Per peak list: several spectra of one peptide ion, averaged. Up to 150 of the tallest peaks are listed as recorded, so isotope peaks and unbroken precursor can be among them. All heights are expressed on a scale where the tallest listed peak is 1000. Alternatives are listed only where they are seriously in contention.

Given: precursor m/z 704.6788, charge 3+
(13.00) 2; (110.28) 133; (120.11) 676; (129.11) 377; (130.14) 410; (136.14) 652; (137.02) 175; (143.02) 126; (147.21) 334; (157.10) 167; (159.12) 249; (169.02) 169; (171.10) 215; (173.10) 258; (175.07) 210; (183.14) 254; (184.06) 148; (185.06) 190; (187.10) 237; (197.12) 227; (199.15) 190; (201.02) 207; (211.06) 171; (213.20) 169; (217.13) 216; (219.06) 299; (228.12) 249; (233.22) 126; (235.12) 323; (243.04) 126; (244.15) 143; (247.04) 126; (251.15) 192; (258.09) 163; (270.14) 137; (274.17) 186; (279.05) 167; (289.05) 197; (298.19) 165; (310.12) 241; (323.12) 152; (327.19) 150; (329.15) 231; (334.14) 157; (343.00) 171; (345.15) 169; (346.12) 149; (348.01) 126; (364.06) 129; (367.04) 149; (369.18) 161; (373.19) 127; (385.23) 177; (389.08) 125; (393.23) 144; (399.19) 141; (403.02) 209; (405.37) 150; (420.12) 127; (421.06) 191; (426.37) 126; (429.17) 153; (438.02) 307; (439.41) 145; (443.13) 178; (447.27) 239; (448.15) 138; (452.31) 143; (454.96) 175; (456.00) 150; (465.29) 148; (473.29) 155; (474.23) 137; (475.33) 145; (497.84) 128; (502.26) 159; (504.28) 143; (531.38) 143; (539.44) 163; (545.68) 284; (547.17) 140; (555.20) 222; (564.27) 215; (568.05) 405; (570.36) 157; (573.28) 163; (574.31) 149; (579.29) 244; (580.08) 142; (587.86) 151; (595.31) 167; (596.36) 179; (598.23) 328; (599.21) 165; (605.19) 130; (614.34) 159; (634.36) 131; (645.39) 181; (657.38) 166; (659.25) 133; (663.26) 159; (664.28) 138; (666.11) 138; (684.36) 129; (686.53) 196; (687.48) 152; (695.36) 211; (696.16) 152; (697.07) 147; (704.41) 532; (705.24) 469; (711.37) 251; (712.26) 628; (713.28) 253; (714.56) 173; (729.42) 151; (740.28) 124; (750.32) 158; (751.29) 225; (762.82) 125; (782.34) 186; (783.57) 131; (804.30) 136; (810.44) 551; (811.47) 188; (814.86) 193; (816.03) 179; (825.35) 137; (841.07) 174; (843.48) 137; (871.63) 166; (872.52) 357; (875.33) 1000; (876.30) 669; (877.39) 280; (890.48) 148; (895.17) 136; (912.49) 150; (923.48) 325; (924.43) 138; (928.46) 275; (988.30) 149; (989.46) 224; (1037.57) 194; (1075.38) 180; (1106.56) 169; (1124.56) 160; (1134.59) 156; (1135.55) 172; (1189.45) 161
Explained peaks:
immonium F 120.11
y1-18 129.11
immonium Y 136.14
y1 147.21
b2 197.12
y2 310.12
b3 334.14
y3 or y6(2+) 438.02
b4 447.27
y9(2+) 595.31
y4 598.23
y4 M+1 599.21
b6 663.26
y5 712.26
y5 M+1 713.28
b7 810.44
b7 M+1 811.47
y6 875.33
y6 M+1 876.30
b8 923.48
b8 M+1 924.43
b9 1037.57
y8 1075.38
b10 1124.56
y9 1189.45
Proposed sequence: VPHLSEFLNSLYNC[Carbamidomethyl]QYK
Probability: 0.99
Modified residues: carbamidomethylation on C14
Molecular formula: C96H142N24O28S
Theoretical neutral mass: 2111.0146 Da
Stretches of unproven order: V1-P2, S5-E6, C14-Q15

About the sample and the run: The sample material stems from Zea mays. Fragmentation mode: HCD. Fragment masses are of low resolution, good to about 0.5 m/z.